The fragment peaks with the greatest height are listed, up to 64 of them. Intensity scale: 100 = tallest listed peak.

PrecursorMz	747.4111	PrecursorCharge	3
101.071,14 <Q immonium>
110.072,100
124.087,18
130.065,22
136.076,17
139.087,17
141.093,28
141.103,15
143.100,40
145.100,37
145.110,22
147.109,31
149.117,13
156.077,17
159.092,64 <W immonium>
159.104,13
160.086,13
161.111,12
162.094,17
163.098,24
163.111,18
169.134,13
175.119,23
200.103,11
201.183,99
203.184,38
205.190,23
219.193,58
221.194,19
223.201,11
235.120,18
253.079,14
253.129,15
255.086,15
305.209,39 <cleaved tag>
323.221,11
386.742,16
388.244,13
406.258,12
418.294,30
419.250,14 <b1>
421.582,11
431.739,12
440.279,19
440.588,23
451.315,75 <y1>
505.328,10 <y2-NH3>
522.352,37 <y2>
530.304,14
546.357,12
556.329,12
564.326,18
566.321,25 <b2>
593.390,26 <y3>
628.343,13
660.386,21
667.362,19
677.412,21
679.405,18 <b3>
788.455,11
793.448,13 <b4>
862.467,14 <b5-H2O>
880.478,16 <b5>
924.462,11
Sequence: (itraq8)-NFINSPVAQADWAAK(itraq8) (0.99)
Elemental formula: C88[13C]14H158N26[15N]2O28; Calculated monoisotopic mass: 2239.2211 Da; Share of listed intensity explained: 24%; Protein: Myosin-11 (MYH11, P35749); Residues: 19-33

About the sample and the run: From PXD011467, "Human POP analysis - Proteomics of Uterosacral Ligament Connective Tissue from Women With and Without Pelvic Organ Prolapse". Sample organism: Homo sapiens. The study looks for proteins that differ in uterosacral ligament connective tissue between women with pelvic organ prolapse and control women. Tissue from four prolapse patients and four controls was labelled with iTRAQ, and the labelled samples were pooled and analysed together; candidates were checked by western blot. Experimental condition: material: uterosacral ligament connective tissue. Proteins were cut into peptides with trypsin. Mass spectrometer used: Q Exactive.